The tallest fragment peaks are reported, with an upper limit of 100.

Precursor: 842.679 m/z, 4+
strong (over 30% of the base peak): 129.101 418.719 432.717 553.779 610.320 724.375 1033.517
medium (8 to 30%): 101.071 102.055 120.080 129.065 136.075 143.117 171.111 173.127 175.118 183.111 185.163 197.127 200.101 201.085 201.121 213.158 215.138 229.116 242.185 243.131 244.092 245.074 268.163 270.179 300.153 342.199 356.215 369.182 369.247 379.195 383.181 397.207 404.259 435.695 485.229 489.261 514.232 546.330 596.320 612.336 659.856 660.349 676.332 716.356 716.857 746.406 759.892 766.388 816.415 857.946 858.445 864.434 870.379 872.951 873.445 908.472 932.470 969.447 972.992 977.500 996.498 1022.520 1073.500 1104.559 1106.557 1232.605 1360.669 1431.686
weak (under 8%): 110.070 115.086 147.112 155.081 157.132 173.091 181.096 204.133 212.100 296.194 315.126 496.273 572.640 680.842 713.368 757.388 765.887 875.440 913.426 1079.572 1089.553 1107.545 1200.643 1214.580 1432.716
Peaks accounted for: 101.071 is Imm-Q | 102.055 is Imm-E | 175.118 is y1 | 300.153 is internal VEA | 342.199 is internal VIE | 356.215 is internal IEL | 404.259 is y3 | 435.695 is b8(2+) | 485.229 is b9(2+) | 514.232 is b5 | 546.330 is y5 | 680.842 is y13(2+) | 716.356 is y14(2+) | 716.857 is y14(2+)+i | 746.406 is y7 | 757.388 is y15-NH3(2+) | 765.887 is y15(2+) | 816.415 is y16(2+) | 864.434 is y17-NH3(2+) | 870.379 is b8 | 872.951 is y17(2+) | 875.440 is y8 | 908.472 is y18(2+) | 932.470 is y9 | 969.447 is b9 | 972.992 is y19(2+) | 1022.520 is y20(2+) | 1033.517 is y10 | 1104.559 is y11 | 1232.605 is y12 | 1360.669 is y13 | 1431.686 is y14
Proposed sequence: RGDNAPM[+57.0215]AVIELVEALTVAQQATGEAEAATKR
Probability: 70%
Alternative assignments: none

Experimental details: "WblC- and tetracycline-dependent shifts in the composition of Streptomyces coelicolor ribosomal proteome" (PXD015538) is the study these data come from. Source species: Streptomyces coelicolor A3(2). YEME cultures treated with 0.25 µg/ml tetracycline for 2 h; 70S ribosomes purified by sucrose gradient, urea denatured, reduced, alkylated, trypsin digested, C18 cleaned; nanoLC C18 100 min gradient, Q Exactive HCD, label-free quantification in MaxQuant. Proteins were cut into peptides with trypsin. Instrument used: Q Exactive. Fragmentation used: HCD.